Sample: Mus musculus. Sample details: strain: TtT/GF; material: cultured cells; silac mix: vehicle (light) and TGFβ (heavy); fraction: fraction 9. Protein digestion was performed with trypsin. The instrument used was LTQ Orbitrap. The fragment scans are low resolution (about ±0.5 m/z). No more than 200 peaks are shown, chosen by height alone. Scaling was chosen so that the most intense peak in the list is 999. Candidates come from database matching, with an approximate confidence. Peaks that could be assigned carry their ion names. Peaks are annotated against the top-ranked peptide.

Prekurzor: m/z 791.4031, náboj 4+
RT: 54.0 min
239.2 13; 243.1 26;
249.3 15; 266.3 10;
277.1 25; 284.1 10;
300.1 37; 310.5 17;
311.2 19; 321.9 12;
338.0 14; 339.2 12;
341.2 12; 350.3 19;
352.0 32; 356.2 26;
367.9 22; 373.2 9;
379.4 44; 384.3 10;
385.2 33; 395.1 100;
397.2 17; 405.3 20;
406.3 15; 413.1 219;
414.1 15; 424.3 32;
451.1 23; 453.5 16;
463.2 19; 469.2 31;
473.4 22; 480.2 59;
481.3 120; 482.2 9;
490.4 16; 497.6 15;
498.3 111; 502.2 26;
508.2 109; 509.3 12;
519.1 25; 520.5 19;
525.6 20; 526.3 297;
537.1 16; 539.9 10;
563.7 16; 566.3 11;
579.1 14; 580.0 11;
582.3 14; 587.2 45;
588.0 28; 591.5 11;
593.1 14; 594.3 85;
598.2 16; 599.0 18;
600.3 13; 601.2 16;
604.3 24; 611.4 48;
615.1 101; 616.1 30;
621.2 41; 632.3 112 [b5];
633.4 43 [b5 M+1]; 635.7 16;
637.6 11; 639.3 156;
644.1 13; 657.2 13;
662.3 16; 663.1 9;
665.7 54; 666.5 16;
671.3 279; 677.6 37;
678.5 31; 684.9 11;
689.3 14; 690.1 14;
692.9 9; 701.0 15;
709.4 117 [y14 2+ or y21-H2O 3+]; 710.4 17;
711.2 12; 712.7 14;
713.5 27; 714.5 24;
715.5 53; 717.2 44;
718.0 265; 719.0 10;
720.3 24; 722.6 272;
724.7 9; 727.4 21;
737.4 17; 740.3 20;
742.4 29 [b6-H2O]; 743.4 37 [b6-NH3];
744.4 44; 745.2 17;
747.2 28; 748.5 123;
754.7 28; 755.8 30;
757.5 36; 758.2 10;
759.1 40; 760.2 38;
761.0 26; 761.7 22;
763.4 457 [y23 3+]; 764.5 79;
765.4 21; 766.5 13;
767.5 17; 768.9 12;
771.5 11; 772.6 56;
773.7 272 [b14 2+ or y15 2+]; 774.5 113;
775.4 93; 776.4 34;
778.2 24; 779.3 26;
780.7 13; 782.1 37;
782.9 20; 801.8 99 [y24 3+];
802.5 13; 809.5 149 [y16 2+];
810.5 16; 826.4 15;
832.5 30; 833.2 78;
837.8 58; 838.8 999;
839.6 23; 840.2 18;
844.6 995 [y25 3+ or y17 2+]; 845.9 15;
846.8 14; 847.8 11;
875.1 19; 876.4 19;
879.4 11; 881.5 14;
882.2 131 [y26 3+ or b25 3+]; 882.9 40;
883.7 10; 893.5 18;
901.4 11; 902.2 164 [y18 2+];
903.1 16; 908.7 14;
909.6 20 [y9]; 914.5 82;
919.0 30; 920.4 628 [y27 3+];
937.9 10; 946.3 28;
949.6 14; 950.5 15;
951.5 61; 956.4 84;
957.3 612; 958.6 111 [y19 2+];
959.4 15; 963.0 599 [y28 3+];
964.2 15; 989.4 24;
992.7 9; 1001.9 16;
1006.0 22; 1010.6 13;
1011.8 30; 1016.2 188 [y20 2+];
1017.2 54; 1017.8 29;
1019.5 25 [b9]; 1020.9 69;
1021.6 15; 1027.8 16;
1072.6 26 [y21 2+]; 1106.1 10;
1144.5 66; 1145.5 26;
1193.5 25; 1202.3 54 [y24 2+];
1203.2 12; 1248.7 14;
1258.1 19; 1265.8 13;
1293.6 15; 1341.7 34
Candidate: IYQNIQDGSLDLNAAESGVQHK[+6.0201]PSAPQGGR[+6.0201] (0.99)
Mods: a heavy SILAC label on K22 and a heavy SILAC label on R30
Error: -1.9 ppm
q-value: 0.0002
Precursor neutral mass: 3161.583 Da
Stretches of unproven order: I1-Y2, N4-I5, G8-S9, N13-A14, A15-H21, K22-R30